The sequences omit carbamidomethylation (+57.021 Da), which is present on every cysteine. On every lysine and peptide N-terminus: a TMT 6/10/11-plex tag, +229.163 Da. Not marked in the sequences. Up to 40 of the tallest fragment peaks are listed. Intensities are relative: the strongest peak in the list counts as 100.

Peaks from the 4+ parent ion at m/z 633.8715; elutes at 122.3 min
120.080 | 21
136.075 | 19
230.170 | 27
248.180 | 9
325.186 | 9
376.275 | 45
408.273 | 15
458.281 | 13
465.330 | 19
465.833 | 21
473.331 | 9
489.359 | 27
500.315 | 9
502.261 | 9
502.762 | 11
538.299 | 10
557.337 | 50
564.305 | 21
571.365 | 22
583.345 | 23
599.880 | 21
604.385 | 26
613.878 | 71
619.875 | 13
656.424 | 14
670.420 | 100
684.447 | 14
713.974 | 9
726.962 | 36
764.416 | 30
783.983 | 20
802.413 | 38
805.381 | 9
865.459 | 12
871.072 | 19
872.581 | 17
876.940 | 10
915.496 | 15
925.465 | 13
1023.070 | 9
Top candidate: DLKPSNLLINTTCDLK
Confidence: confident
Other possibilities: n/a
Precursor error: -1.3 ppm
Matched intensity: 54%
Bond coverage: 13 of 15
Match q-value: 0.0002
Protein's organism: Felis catus
Order not shown by the fragments: D1-L2, P4-S5
Ion assignments: 670.420 b_8++, 613.878 b_7++, 557.337 b_6++, 376.275 y_1, 726.962 b_9++, 764.416 y_4, 230.170 cleaved tag, 489.359 y_2, 604.385 y_3, 783.983 b_10++, 408.273 b_3++, 458.281 b_2, 865.459 y_5, 500.315 b_5++

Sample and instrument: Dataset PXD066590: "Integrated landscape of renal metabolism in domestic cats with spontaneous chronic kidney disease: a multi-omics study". The sample is from Felis catus. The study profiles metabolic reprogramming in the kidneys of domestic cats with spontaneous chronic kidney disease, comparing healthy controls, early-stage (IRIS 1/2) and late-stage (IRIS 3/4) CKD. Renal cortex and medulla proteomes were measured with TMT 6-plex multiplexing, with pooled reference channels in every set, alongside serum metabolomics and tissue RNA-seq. Conditions of this sample: material: kidney medulla. The sample was digested using trypsin. The data come from Orbitrap Fusion Lumos.